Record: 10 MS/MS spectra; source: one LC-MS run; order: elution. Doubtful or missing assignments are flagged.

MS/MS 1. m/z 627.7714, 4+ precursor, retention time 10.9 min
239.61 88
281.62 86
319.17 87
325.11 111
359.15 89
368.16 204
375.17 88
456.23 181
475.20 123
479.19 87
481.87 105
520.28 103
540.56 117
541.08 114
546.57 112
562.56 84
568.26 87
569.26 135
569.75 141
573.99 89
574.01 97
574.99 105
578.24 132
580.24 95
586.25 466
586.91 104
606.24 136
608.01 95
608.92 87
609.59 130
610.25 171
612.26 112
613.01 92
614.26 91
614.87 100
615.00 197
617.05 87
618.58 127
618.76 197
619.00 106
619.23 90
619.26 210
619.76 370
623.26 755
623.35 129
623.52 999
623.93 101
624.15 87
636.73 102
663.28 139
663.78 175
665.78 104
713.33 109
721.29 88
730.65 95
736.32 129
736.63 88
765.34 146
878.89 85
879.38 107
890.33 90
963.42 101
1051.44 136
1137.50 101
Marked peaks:
319.17 y3+
456.23 y4+
540.56 y16+++
569.26 y10++
569.75 y10++ iso1
573.99 y22++++
580.24 b12-H2O++
586.25 y17+++
606.24 b6-H2O+
623.26 prec-H2O++++
623.52 prec-NH3++++
713.33 y6+
721.29 b15-NH3++
878.89 y17++
963.42 y8+
1137.50 y10+
Leading candidate: QSSGYTQHGSGSGHSSSYEQHGSR, probability 0.60

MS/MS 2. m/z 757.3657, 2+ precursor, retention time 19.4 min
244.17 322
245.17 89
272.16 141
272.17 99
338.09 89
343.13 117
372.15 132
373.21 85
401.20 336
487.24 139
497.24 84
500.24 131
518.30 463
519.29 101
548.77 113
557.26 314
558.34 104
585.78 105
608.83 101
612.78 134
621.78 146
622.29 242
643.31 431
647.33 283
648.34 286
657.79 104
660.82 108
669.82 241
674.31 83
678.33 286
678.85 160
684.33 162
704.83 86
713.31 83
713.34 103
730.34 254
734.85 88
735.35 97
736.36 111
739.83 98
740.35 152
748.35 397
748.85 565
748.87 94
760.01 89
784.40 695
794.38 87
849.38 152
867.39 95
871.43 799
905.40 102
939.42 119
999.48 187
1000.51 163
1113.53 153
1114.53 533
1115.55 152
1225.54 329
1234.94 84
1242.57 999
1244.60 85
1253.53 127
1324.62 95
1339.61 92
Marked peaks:
244.17 a2+
272.16 b2+
373.21 a3+
401.20 b3+
497.24 b4-H2O+
500.24 y8++
518.30 y4+
557.26 y9++
612.78 y10-H2O++
621.78 y10++
643.31 b5+
647.33 y5+
669.82 y11-NH3++
678.33 y11++
713.31 b6-NH3+
730.34 b6+
748.35 prec-H2O++
748.85 prec-NH3++
784.40 y6+
849.38 b7-H2O+
867.39 b7+
871.43 y7+
999.48 y8+
1113.53 y9+
1225.54 y10-NH3+
1242.57 y10+
1339.61 b11+
Leading candidate: (cam)-TLENQSHETLER, probability 0.70

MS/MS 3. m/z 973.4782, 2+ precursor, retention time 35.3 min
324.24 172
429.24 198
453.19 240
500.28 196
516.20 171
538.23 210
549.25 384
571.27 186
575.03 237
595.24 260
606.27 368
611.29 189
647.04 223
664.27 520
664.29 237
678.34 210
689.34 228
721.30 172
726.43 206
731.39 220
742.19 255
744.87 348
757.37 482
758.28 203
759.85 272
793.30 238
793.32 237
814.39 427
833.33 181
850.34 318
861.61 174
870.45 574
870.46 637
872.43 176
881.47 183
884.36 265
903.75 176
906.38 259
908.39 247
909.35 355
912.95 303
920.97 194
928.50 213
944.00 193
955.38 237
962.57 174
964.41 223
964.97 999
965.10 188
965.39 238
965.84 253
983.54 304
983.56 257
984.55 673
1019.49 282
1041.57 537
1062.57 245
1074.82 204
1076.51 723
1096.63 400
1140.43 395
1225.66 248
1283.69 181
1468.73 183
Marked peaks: no assignments
Leading candidate: unassigned

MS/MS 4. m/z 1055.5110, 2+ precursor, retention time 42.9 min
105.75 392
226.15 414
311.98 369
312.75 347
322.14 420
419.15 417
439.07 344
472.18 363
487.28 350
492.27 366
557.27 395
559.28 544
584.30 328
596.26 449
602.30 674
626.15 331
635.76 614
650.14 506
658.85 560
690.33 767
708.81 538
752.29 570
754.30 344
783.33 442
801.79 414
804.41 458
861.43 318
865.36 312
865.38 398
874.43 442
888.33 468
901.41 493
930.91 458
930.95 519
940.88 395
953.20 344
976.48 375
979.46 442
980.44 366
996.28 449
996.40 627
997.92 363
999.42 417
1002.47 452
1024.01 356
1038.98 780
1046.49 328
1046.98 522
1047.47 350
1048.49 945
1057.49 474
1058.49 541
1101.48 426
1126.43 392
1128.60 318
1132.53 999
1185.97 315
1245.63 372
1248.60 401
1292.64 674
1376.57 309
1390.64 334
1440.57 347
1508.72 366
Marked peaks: no assignments
Leading candidate: unknown

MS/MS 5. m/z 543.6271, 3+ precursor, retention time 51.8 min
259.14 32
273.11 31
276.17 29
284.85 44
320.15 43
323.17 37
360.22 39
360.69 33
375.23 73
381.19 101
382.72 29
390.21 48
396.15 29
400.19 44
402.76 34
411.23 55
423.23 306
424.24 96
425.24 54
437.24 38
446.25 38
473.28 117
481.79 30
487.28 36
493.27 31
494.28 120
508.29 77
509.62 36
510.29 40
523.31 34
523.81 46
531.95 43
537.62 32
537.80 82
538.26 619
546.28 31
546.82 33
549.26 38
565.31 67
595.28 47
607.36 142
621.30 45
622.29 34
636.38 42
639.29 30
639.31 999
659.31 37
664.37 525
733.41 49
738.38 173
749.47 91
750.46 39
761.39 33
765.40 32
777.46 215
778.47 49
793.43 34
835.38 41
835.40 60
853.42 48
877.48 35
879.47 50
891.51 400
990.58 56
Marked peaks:
259.14 y2-NH3+
276.17 y2+
360.69 y6-H2O++
381.19 b3+
423.23 y3+
437.24 b8-H2O++
446.25 b8++
487.28 b9-NH3++
494.28 b4+
537.62 prec-H2O+++
537.80 b10-NH3++
538.26 y4+
607.36 b5+
621.30 y5-H2O+
622.29 y5-NH3+
639.31 y5+
664.37 b6+
738.38 y6+
749.47 a7+
777.46 b7+
835.40 y7-NH3+
891.51 b8+
990.58 b9+
Leading candidate: (cam)-VSHLLGINVTDFTR, probability 0.40 or VSH(cam)LLGINVTDFTR, probability 0.35

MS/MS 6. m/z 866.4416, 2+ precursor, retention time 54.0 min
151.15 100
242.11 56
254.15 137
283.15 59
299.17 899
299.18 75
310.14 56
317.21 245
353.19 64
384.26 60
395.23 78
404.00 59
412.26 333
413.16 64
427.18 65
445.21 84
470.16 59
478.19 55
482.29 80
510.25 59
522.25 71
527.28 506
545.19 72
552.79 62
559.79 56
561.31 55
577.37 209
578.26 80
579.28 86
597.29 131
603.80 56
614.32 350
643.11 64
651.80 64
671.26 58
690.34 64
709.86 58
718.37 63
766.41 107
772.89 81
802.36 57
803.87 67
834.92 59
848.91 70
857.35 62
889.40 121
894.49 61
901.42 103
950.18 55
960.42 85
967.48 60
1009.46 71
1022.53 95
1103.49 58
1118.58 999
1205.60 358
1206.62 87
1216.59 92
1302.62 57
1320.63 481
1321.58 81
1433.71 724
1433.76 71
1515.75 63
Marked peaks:
299.17 b2+
317.21 y3+
384.26 a3+
395.23 b3-NH3+
412.26 b3+
510.25 b4-NH3+
527.28 b4+
559.79 y10++
577.37 y5+
597.29 b5-NH3+
614.32 b5+
651.80 y12-H2O++
772.89 y14-NH3++
1009.46 b9-NH3+
1118.58 y10+
1205.60 y11+
1302.62 y12-H2O+
1320.63 y12+
1433.71 y13+
Leading candidate: (cam)-LQLDSPEDAEFIVAK, probability 0.35

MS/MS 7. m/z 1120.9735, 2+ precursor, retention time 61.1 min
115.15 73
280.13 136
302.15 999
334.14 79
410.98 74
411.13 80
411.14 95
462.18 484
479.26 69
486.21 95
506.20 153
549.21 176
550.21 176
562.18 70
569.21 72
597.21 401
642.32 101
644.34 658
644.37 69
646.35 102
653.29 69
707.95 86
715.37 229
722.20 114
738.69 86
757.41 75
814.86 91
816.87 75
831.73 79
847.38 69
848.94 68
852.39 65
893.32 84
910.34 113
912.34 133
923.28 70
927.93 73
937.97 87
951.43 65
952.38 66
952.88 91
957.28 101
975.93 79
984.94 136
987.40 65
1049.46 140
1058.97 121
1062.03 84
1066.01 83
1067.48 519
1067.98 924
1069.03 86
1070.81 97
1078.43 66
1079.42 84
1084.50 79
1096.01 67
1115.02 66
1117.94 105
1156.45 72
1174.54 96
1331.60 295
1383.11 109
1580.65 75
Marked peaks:
302.15 y2+
411.14 b3+
462.18 y3+
549.21 y4+
597.21 b4+
847.38 y7+
910.34 b7+
1049.46 y9+
1078.43 b9+
1331.60 y12+
Leading candidate: YSC(cam)WPDTPANTTANISC(cam)PW, probability 0.99

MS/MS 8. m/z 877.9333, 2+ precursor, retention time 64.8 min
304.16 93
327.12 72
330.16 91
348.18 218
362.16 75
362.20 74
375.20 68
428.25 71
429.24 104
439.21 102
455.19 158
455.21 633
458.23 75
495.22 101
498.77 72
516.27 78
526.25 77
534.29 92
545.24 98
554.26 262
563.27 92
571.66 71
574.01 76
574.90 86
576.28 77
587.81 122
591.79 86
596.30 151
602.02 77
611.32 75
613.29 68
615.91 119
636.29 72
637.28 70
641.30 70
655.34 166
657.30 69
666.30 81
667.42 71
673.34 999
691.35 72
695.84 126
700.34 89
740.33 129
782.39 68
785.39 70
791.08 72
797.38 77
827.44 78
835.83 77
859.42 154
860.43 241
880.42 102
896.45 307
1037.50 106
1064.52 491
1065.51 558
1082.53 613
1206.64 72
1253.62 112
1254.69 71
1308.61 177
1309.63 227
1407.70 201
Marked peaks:
330.16 y3-H2O+
348.18 y3+
429.24 y4-H2O+
455.19 int PNNE
455.21 int PEVE
554.26 int PNNEV
576.28 y5+
655.34 y6-H2O+
673.34 y6+
797.38 b8+
859.42 y7+
896.45 b9+
1064.52 b10-H2O+
1065.51 b10-NH3+
1082.53 b10+
1308.61 b12+
1407.70 b13+
Leading candidate: ALGTPNNEVWPEVESL, probability 0.90

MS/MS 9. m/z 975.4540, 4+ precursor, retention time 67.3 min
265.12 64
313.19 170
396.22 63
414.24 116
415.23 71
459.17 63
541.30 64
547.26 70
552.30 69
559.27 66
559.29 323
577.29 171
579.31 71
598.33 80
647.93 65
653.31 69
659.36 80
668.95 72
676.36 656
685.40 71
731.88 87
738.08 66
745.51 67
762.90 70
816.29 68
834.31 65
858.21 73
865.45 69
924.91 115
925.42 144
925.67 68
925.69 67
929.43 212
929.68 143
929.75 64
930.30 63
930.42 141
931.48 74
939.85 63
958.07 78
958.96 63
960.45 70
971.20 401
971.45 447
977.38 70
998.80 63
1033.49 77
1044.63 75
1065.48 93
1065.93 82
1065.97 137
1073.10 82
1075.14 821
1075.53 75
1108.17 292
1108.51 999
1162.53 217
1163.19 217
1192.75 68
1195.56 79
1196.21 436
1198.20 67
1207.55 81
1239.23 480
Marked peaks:
313.19 b3+
396.22 b4-H2O+
414.24 b4+
559.29 b5-H2O+
577.29 b5+
598.33 y4+
676.36 b6+
925.42 b15-NH3++
929.43 y29++++
929.68 y29++++ iso1
971.20 prec-NH3++++
971.45 prec-NH3++++ iso1
1065.48 y17++
1065.97 y17++ iso1
1075.14 y25+++
1108.17 y26+++
1108.51 y26+++ iso1
1162.53 y27+++
1196.21 y28+++
Leading candidate: AIQTYVPWNFHEPWPGQYQFSEDHDVEYFLR, probability 0.60

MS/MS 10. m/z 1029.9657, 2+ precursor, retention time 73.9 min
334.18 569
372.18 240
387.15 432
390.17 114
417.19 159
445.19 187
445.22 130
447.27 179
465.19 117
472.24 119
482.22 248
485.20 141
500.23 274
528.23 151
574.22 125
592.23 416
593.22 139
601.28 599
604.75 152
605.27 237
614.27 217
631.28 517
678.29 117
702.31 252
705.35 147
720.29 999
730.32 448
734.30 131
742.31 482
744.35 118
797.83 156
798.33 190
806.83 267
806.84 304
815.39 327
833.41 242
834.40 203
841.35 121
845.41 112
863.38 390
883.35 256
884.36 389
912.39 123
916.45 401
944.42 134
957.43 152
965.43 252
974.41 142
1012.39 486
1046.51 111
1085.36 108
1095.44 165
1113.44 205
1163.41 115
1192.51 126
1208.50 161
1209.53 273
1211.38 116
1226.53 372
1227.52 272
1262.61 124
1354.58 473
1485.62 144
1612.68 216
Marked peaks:
334.18 y3+
372.18 int EEL
390.17 int LEM(ox)
445.19 b4+
447.27 y4+
472.24 int ETLQ
500.23 int LQEE
528.23 b5-CH4SO+
574.22 b5-H2O+
592.23 b5+
705.35 y6+
720.29 b6+
815.39 y7-H2O+
833.41 y7+
883.35 b7+
1012.39 b8+
1095.44 b9-H2O+
1113.44 b9+
1208.50 b10-H2O+
1226.53 b10+
1354.58 b11+
1612.68 b13+
Leading candidate: SDLEM(ox)QYETLQEELMAL, probability 0.99

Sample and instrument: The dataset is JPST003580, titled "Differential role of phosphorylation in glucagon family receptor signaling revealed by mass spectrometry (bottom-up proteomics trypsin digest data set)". Organism: Homo sapiens. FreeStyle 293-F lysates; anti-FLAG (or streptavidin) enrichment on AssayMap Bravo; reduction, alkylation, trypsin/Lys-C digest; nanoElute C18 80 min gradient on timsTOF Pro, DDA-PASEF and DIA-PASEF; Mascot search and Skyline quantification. Sample conditions: strain: FreeStyle 293-F; material: cells; treatment: vehicle (DMSO); time: 10 min. Enzyme: trypsin.